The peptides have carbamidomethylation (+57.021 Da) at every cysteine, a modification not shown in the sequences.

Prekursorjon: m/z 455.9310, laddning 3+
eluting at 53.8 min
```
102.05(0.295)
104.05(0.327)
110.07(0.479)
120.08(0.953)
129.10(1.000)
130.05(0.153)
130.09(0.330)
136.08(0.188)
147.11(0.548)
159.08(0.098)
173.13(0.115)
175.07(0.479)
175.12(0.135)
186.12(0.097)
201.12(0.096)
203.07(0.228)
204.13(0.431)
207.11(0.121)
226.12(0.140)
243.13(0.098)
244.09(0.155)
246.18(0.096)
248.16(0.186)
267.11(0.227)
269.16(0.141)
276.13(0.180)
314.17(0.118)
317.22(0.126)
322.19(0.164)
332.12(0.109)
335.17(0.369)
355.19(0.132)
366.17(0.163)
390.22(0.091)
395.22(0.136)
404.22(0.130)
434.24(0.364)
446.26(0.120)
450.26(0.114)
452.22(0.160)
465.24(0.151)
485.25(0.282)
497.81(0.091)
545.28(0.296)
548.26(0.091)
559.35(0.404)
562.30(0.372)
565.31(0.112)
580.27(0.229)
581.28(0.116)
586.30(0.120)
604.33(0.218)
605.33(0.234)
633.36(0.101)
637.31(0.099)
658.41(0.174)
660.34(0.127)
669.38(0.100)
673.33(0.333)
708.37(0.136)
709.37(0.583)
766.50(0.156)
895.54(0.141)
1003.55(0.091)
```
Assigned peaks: 147.11 = y1+, 246.18 = y2+, 317.22 = y3+, 446.26 = y4+, 559.35 = y5+, 658.41 = y6+, 267.11 = b2+, 366.17 = b3+, 465.24 = b4+, 580.27 = b5+, 708.37 = b6+, 404.22 = b7++, 129.10 = y1-H2O+, 130.09 = y1-NH3+, 395.22 = b7-H2O++, 450.26 = precursor-NH3+++, 314.17 = internal VVD, 102.05 = imm. E, 110.07 = imm. H
Candidate: HEVVDKVIEAVK
Certainty: 99%
Also possible: none in contention
Mass error: +3.5 ppm
Explained intensity: 35%
Precursor neutral mass: 1364.771 Da
Looks chimeric with: SIHNLESTYFR (3+, m/z 456.23): 175.12 = y1+, 201.12 = b2+, 322.19 = y2+, 452.22 = b4+, 485.25 = y3+, 565.31 = b5+, 586.30 = y4+, 673.33 = y5+

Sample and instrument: Cleaved with trypsin. The instrument in this experiment was Orbitrap Exploris 480; ions were fragmented by HCD.